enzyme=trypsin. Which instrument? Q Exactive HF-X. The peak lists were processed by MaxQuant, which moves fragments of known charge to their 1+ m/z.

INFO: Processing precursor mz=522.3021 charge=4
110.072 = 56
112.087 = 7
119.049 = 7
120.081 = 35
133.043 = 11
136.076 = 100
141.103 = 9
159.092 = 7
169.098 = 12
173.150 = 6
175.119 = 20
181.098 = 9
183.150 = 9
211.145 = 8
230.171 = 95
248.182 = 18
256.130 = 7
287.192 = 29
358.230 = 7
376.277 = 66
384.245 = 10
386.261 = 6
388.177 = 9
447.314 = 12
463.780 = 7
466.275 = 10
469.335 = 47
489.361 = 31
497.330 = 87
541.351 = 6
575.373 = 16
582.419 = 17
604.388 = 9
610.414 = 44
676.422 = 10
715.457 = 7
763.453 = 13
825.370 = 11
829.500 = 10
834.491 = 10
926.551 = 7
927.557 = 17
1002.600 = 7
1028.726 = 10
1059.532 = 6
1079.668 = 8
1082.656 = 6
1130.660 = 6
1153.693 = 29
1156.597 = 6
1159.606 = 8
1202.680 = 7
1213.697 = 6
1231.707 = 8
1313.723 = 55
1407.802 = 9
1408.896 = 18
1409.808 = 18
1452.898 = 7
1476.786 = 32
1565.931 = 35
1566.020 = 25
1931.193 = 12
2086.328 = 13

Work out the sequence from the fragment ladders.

From precursor m/z 522.3021 and charge 4+, the neutral mass comes to 2085.179 Da.

y series, reading in from the C-terminus, initial value water plus a proton (19.018):
y1 376.277: +357.259 = K(+229.16)
y2 489.361: +113.084 = L/I
y3 604.388: +115.027 = D
y5 829.500: +225.112 = a gap consistent with P + Q
y6 926.551: +97.051 = P
y7 1082.656: +156.105 = R
y8 1153.693: +71.037 = A
y9 1313.723: +160.030 = C(+57.02)
y10 1476.786: +163.063 = Y
From the end of the y ladder to the whole peptide (MH+): 609.40 = residues not identified by this step

From a start of one proton (1.007), the b ions read from the N-terminal end:
b1 287.192: +286.185 = G with the terminal +229.16
b2 384.245: +97.053 = P
b3 497.330: +113.085 = L/I
b4 610.414: +113.084 = L/I

These singly charged ions give only part of the sequence: [TMT6plex]-GPLLYC[Carbamidomethyl]ARP[gap 225.112]DLK[TMT6plex]. L is written for L/I.

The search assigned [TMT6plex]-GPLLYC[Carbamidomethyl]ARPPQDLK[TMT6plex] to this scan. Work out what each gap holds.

225.112 = PQ (calculated 225.111)
The whole peptide comes to 2085.181 Da, against 2085.179 measured.

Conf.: firm
Fragment matches: 112.087 is Imm-R-NH3, 133.043 is Imm-C(cam), 136.076 is Imm-Y, 183.150 is internal PL-CO, 211.145 is internal PL, 230.171 is cleaved tag, 287.192 is b1, 376.277 is y1, 384.245 is b2, 388.177 is internal C[Carbamidomethyl]AR, 463.780 is y6²⁺, 469.335 is a3, 489.361 is y2, 497.330 is b3, 582.419 is a4, 604.388 is y3, 610.414 is b4, 829.500 is y5, 926.551 is y6, 1082.656 is y7, 1153.693 is y8, 1313.723 is y9, 1476.786 is y10